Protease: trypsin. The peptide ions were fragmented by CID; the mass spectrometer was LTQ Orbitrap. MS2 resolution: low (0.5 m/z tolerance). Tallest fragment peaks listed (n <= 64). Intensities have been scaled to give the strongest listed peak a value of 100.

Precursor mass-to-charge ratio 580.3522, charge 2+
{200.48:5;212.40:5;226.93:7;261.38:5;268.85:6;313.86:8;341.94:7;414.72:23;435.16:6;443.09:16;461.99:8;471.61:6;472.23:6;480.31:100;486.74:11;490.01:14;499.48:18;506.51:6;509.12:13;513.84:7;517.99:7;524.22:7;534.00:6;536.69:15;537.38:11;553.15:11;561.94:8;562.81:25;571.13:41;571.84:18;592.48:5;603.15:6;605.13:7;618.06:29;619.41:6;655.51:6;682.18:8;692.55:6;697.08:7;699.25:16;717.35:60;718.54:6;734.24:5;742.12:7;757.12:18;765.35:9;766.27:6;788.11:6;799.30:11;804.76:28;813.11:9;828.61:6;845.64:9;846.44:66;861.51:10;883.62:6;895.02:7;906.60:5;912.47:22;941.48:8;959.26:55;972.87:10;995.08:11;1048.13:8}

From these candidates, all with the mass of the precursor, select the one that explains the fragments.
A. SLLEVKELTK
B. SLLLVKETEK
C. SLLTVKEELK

Option A: SLLEVKELTK. Ion matches (b and y): 11 for A, 7 for B and 7 for C.

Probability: 0.99
Assignments: 443.09: b4, 472.23: y4-H2O, 480.31: y8^2+, 490.01: y4, 524.22: b5-H2O, 536.69: y9^2+, 571.13: precursor-H2O^2+, 618.06: y5, 699.25: y6-H2O, 717.35: y6, 718.54: y6 M+1, 799.30: b7, 846.44: y7, 912.47: b8, 941.48: y8-H2O, 959.26: y8